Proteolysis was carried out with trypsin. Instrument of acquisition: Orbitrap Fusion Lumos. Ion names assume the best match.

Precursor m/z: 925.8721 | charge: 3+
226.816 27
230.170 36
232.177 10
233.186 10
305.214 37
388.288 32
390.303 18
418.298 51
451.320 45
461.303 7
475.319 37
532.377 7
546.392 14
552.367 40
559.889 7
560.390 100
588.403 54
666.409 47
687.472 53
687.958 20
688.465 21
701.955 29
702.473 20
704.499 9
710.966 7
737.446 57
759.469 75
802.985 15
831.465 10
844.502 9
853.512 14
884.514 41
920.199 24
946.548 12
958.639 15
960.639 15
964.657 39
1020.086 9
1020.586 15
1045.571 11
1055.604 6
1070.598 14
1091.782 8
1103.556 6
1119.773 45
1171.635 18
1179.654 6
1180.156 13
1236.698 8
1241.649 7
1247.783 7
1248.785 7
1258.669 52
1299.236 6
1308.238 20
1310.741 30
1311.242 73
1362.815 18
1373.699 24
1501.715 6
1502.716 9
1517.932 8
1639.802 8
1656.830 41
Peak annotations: 305.214 = intact tag, 390.303 = a1+, 418.298 = b1+, 451.320 = y1+, 475.319 = b2+, 532.377 = int(VK[TMTpro]), 552.367 = y2+, 560.390 = b5++, 588.403 = b3+, 666.409 = y3+, 687.472 = b4+, 701.955 = b7++, 737.446 = y4+, 759.469 = b8++, 802.985 = b9++, 831.465 = int(K[TMTpro]PWN[Deamidated]), 844.502 = b10-H2O++, 853.512 = b10++, 884.514 = y5+, 920.199 = prec-NH3+++, 946.548 = b11++, 1020.086 = b12++, 1020.586 = b12++ 13C, 1055.604 = b13++, 1070.598 = y6+, 1091.782 = a5+, 1119.773 = b5+, 1171.635 = y7+, 1179.654 = y15++, 1180.156 = y15++ 13C, 1241.649 = y8-NH3+, 1258.669 = y8+, 1373.699 = y9+, 1517.932 = b8+, 1639.802 = y11-NH3+, 1656.830 = y11+
Assignment: [TMTpro]-LGIVK[TMTpro]PWN[Deamidated]STWFANTK[TMTpro], 99%
Monoisotopic mass: 2774.5941 Da | Intensity explained: 68% | Cleavages seen: 14 of 15 | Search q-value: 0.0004 | Neutral mass: 2774.594 Da